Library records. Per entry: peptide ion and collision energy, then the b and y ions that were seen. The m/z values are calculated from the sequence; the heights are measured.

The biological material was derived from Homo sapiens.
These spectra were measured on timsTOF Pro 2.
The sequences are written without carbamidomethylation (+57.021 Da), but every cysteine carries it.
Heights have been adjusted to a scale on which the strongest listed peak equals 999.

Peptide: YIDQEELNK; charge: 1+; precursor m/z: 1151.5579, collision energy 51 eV
261.156(296) (y2)
374.240(999) (y3)
392.182(740) (b3)
503.282(900) (y4)
632.325(555) (y5)
649.283(777) (b5)
760.384(345) (y6)
778.325(493) (b6)
875.411(506) (y7)
891.409(123) (b7)
1005.452(814) (b8)

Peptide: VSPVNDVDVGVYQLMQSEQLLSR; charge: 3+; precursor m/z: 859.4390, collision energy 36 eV
262.151(403) (y2)
284.160(922) (b3)
375.235(538) (y3)
416.730(778) (y7++)
480.759(701) (y8++)
488.319(999) (y4)
497.272(298) (b5)
602.821(663) (y10++)
612.299(692) (b6)
616.378(663) (y5)
711.367(423) (b7)
745.420(999) (y6)
748.382(403) (y12++)
797.917(519) (y13++)
826.394(519) (b8)
832.452(855) (y7)
925.463(788) (b9)
933.475(548) (y16++)
960.511(240) (y8)
982.484(644) (b10)
1081.552(682) (b11)
1091.551(500) (y9)
1204.635(173) (y10)
1244.616(182) (b12)
1372.674(634) (b13)
1485.758(250) (b14)

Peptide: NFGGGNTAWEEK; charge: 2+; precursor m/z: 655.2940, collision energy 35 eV
262.119(351) (b2)
276.155(716) (y2)
405.198(999) (y3)
591.277(797) (y4)
662.314(729) (y5)
763.362(985) (y6)
934.427(742) (y8)
991.448(338) (y9)
1048.469(661) (y10)